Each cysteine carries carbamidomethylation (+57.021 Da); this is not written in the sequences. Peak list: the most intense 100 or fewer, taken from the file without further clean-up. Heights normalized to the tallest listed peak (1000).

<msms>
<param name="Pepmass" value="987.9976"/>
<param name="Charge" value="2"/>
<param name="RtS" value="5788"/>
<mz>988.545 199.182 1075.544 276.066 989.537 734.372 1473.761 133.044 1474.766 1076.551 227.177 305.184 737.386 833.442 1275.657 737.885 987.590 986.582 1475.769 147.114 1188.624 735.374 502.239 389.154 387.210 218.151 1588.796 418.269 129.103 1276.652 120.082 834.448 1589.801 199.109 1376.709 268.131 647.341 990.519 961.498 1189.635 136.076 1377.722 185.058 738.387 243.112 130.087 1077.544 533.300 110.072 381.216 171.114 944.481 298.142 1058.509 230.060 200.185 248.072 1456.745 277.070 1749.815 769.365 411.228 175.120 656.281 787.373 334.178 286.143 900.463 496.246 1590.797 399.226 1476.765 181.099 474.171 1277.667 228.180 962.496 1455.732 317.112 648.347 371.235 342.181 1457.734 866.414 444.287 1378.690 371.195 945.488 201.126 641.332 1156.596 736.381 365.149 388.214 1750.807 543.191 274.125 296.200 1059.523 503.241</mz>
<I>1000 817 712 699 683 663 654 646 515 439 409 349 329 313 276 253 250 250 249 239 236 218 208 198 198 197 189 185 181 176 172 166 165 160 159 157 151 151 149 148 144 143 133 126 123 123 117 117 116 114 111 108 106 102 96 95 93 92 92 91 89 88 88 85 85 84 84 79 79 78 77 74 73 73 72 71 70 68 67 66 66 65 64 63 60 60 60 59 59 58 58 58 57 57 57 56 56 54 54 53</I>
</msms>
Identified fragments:
199.18 a2
1075.54 y10
276.07 int CD
734.37 y7
1473.76 y14
133.04 Imm-C(cam)
1474.77 y14 iso1
1076.55 y10 iso1
227.18 b2
305.18 y3
737.39 y14(2+)
833.44 y8
1275.66 y12
737.89 y14(2+) iso1
1475.77 y14 iso2
147.11 y1
1188.62 y11
735.37 y7 iso1
502.24 b4
389.15 int LCD
387.21 b3
218.15 y2
1588.80 y15
418.27 y4
129.10 y1-H2O
1276.65 y12 iso1
834.45 y8 iso1
1589.80 y15 iso1
199.11 int PT
1376.71 y13
268.13 int PTS-H2O
647.34 y6
961.50 y9
1189.64 y11 iso1
1377.72 y13 iso1
738.39 y14(2+) iso2
243.11 int NQ
130.09 y1-NH3
533.30 y5
171.11 int PT-CO
944.48 y9-NH3
1058.51 y10-NH3
200.19 a2 iso1
248.07 int CD-CO
1456.75 y14-NH3
277.07 int CD iso1
769.37 b7-H2O
787.37 b7
286.14 int PTS
900.46 b8
1590.80 y15 iso2
399.23 int PTSI
1476.77 y14 iso3
181.10 int PT-H2O
474.17 int CDPT
228.18 b2 iso1
962.50 y9 iso1
317.11 int SND
648.35 y6 iso1
342.18 int NQV
945.49 y9-NH3 iso1
201.13 y2-NH3
641.33 int PTSINQ
736.38 y7 iso2
388.21 b3 iso1
274.13 int LC
503.24 b4 iso1
Best candidate: LLCDPTSINQVSNDLSAK
Estimated probability: 99%
Alternative assignments: n/a
Precursor mass error: +4.0 ppm
Share of listed intensity explained: 74%
Bond coverage: 16 of 17
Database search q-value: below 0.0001
From protein: Transcriptional regulatory protein (CAALFM_C204160WA, Q5AHJ1)
Position in protein: 206-223
Protein's organism: Candida albicans
Order not fixed by the main ion series: none

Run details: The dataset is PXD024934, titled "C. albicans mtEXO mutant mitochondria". The sample was sourced from Candida albicans. Sample details: material: isolated mitochondria; extract: FASP trypsin digest. The digesting enzyme was trypsin. Which instrument and fragmentation? LTQ Orbitrap Elite and HCD.